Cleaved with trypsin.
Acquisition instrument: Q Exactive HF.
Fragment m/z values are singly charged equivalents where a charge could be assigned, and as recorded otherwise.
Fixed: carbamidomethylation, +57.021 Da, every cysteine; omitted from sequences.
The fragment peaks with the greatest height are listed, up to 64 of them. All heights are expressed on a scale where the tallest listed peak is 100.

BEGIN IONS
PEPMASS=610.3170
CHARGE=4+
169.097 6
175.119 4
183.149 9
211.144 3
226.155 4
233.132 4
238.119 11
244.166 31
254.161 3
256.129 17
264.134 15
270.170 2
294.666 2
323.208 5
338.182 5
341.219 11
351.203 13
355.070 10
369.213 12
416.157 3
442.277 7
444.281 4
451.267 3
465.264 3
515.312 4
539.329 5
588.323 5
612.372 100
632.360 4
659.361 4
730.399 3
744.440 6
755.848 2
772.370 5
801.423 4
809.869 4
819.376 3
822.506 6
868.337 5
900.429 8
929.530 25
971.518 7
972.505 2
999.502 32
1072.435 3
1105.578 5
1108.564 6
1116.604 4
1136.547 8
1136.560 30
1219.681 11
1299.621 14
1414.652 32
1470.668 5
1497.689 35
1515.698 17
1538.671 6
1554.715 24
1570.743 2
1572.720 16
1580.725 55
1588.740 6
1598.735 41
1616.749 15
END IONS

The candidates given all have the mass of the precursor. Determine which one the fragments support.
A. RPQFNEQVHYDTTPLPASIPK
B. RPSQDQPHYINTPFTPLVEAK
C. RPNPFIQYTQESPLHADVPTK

A fits best. b and y ions matched in the spectrum: 13 for A, 1 for B and 4 for C.

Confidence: 0.99
Peak identities:
- int(PA), 169.097
- int(PL-CO), 183.149
- int(PL), 211.144
- y2-H2O, 226.155
- int(PAS-H2O), 238.119
- y2, 244.166
- b2, 254.161
- int(PAS), 256.129
- int(LPAS), 369.213
- int(HYD), 416.157
- y4, 444.281
- y6, 612.372
- b6, 772.370
- y8, 822.506
- b7, 900.429
- b8, 999.502
- a9, 1108.564
- b9, 1136.560
- b10, 1299.621
- b11, 1414.652
- b12-H2O, 1497.689
- b12, 1515.698
- b13-H2O, 1598.735
- b13, 1616.749